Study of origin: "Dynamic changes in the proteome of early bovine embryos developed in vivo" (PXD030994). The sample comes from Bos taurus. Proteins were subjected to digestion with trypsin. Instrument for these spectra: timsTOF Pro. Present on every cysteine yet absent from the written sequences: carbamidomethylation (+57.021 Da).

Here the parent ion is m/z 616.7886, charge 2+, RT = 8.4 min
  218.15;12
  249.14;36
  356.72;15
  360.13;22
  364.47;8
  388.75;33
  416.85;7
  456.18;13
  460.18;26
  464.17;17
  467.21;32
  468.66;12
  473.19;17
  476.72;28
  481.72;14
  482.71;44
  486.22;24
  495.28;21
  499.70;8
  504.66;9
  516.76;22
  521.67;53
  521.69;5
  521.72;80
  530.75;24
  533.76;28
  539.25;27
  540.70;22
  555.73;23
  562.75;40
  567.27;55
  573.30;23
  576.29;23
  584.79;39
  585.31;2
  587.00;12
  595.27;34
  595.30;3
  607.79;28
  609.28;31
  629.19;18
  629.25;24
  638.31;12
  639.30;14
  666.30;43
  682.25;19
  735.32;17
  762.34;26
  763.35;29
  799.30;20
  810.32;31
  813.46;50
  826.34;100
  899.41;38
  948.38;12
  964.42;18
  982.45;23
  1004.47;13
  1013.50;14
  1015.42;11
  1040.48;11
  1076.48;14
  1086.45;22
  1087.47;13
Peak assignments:
* 218.15 = y2
* 595.27 = y5
* 666.30 = y6
* 826.34 = y7
* 1076.48 = y9
* 567.27 = b5
* 638.31 = b6
* 1015.42 = b9
* 1086.45 = b10
* 762.34 = y7-CH4SO
* 473.19 = y8-H2O^2
* 584.79 = prec-CH4SO^2
* 607.79 = prec-H2O^2
Candidate: GVLHCAM(+15.99)ETAK
Reliability: 0.99
Alternative assignments: -
Mods: oxidation on M7 | Formula: C50H85N15O17S2 | Monoisotopic mass: 1231.5689 Da | Matched intensity: 26% | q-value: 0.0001 | Protein: Mitochondrial dicarboxylate carrier (SLC25A10, A0AAA9TQD3) | Precursor neutral mass: 1231.563 Da